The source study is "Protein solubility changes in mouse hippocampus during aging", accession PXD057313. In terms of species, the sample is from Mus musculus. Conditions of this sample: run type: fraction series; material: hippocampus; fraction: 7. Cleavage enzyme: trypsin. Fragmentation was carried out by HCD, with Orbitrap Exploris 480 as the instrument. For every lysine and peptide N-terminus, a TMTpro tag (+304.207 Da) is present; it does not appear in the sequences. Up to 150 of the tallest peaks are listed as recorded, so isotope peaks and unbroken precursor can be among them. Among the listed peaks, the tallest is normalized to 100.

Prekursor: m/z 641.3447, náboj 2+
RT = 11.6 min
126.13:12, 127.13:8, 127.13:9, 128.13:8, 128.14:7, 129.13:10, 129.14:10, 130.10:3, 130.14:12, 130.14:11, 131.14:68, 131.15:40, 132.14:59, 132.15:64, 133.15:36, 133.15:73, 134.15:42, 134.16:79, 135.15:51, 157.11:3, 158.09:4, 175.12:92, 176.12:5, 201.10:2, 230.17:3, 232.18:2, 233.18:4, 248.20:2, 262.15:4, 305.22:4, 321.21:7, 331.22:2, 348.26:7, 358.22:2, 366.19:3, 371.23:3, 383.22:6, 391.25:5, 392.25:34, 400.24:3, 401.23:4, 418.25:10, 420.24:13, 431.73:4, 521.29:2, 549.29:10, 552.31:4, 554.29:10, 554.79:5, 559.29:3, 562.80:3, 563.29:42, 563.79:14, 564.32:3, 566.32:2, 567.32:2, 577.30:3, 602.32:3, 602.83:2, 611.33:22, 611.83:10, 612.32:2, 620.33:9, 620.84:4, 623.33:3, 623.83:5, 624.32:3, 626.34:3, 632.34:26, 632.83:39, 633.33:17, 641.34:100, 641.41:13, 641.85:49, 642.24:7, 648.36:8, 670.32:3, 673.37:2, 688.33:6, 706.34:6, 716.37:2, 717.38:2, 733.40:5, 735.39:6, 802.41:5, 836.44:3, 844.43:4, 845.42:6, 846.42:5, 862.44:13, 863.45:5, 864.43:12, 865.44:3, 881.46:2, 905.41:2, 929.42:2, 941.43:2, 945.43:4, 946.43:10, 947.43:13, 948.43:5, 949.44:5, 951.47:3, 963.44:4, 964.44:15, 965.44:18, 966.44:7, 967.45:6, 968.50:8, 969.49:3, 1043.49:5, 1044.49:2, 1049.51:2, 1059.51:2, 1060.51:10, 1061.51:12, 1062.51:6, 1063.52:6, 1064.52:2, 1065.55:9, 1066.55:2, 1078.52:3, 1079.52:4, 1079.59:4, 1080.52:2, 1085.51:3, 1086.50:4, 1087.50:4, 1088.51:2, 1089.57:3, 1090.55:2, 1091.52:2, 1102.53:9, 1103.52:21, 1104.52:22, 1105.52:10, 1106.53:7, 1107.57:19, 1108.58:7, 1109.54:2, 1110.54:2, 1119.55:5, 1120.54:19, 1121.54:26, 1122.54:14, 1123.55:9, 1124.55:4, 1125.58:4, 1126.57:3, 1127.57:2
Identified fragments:
precursor++	641.34
y1+	175.12
reporter	134.16
reporter	133.15
reporter	131.14
reporter	132.15
reporter	132.14
reporter	135.15
precursor++ M+1	641.85
reporter	134.15
reporter	131.15
precursor-NH3++	632.83
reporter	133.15
a1+	392.25
precursor-H2O++	632.34
b7+	1107.57
precursor-NH3++ M+1	633.33
b1+	420.24
y7+	862.44
reporter	126.13
b5+	864.43
reporter	130.14
reporter	130.14
b2+	549.29
b7++	554.29
reporter	129.13
reporter	129.14
y3+	418.25
reporter	127.13
reporter	127.13
reporter	128.13
b3+	648.36
b7+ M+1	1108.58
reporter	128.14
b4+	735.39
y7-NH3+	845.42
y7+ M+1	863.45
y7-NH3+ M+1	846.42
y6+	733.40
b7++ M+1	554.79
y1+ M+1	176.12
y1-NH3+	158.09
y7++	431.73
y3-NH3+	401.23
intact tag	305.22
y7-H2O+	844.43
y3-H2O+	400.24
y1-H2O+	157.11
b5+ M+1	865.44
b6+	951.47
b7-H2O+	1089.57
a5+	836.44
a2+	521.29
y2+	331.22
y6-NH3+	716.37
b7-NH3+	1090.55
What it could be:
1. DEVSESRR (prob. 99%)
Calculated monoisotopic mass: 1280.6645 Da
Error: +8.0 ppm
Intensity explained: 66%
Cleavages seen: 7 of 7
Taxon: Mus musculus
Measured neutral mass: 1280.675 Da
Order not fixed by the main ion series: none